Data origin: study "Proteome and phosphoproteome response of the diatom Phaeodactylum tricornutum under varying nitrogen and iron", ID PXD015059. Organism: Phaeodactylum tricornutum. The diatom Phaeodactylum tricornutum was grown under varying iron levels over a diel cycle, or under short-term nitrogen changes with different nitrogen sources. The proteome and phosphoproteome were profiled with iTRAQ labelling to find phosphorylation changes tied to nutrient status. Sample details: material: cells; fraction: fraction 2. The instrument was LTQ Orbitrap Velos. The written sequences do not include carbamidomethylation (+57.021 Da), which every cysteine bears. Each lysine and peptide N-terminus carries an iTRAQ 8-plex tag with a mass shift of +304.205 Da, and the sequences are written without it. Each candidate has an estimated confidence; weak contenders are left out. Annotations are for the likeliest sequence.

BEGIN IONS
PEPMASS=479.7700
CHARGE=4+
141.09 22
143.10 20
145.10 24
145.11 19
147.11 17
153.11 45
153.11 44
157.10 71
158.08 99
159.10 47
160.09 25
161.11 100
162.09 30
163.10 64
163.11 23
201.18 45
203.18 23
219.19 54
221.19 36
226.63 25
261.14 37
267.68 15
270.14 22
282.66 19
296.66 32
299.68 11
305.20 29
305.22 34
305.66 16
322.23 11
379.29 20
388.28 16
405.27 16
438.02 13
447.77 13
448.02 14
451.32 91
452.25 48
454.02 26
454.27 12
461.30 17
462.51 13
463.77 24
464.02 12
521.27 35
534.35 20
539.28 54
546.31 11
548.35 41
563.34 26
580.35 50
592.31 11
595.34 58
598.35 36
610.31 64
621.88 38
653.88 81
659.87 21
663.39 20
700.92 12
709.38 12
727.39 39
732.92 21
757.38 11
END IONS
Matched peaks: y1 +K (451.32), y2 +M(ox) (598.35), y2^2+ (299.68), y3 +E (727.39), y4^2+ +K (580.35), y5^2+ +F (653.88), y7^2+ +SA (732.92), b1 +M(ox) (452.25), b2 +S (539.28), b3 +A (610.31), b4 +F (757.38), b5^2+ +K (595.34), b6^2+ +E (659.87), y2-CH4SO (534.35), y2-CH4SO^2+ (267.68), y3-CH4SO (663.39), y3-H2O (709.38), y4-CH4SO^2+ (548.35), y5-CH4SO^2+ (621.88), y7-CH4SO^2+ (700.92), b2-H2O (521.27), b3-CH4SO (546.31), b3-H2O (592.31), p-CH4SO^4+ (463.77), cleaved tag (305.22), p-CH4SO^4+ iso1 (464.02)
Plausible peptides:
1. M(ox)SAFKEM(ox)K, probability 0.99
Elemental formula: C63[13C]21H142N19[15N]3O23S2; Precursor error: -8.7 ppm; Share of listed intensity explained: 42%; Bond coverage: 7 of 7; Neutral mass: 1915.051 Da